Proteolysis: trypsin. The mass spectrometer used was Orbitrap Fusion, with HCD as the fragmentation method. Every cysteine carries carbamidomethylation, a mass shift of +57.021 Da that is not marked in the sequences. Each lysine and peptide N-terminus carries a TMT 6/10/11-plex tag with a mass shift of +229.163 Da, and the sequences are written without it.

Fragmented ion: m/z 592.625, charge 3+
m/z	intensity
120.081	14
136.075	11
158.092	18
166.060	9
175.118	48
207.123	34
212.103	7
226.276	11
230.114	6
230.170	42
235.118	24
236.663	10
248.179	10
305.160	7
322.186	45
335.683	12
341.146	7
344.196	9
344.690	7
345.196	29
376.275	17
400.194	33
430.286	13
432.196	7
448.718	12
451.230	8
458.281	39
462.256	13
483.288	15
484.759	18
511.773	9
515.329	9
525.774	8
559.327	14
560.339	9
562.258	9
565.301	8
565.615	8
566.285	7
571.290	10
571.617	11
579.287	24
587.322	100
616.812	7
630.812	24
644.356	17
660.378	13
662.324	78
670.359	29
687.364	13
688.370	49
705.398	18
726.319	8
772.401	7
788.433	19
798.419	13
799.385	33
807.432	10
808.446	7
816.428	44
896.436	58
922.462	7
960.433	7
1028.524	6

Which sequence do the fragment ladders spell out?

Precursor (3+) at m/z 592.625: neutral mass 1774.853 Da.

y series (read from the C-terminus; start 19.018, water plus a proton):
y1 175.118: +156.100 = R
y2 322.186: +147.068 = F
y3 451.230: +129.044 = E
y4 579.287: +128.057 = Q
y5 726.319: +147.032 = M(+15.99)
y7 960.433: +234.114 = a gap, perhaps A + Y, or F + S, or H + P
Remaining mass between the last y ion and MH+: 815.43 = unidentified residues

In the b series, reading runs from the N-terminus and begins at a proton (1.007):
b1 345.196: +344.189 = D with the terminal +229.16
b2 458.281: +113.085 = L/I
b3 587.322: +129.041 = E
b4 688.370: +101.048 = T
b5 816.428: +128.058 = Q

These steps get as far as DLETQ{234.114}M[+15.9949]QEFR, leaving the gaps open. Each L may be isoleucine.

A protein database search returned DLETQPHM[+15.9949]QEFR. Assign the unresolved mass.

PH accounts for the 234.114 gap (calc. 234.112).
Total: 1774.851 Da calculated, 1774.853 Da from the precursor.

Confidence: 99%
Explained peaks:
| m/z | ion |
|---|---|
| 175.12 | y1 |
| 322.19 | y2 |
| 451.23 | y3 |
| 579.29 | y4 |
| 726.32 | y5 |
| 432.20 | y6 2+ |
| 960.43 | y7 |
| 345.20 | b1 |
| 458.28 | b2 |
| 587.32 | b3 |
| 688.37 | b4 |
| 816.43 | b5 |
| 525.77 | b7 2+ |
| 158.09 | y1-NH3 |
| 305.16 | y2-NH3 |
| 562.26 | y4-NH3 |
| 662.32 | y5-CH4SO |
| 799.39 | y6-CH4SO |
| 400.19 | y6-CH4SO 2+ |
| 896.44 | y7-CH4SO |
| 670.36 | b4-H2O |
| 798.42 | b5-H2O |
| 430.29 | a2 |
| 559.33 | a3 |
| 660.38 | a4 |
| 788.43 | a5 |
| 571.29 | parent-CH4SO 3+ |
| 207.12 | int(PH-CO) |
| 212.10 | int(TQ-H2O) |
| 230.11 | int(TQ) |
| 235.12 | int(PH) |
| 120.08 | F immonium |
| 230.17 | whole tag |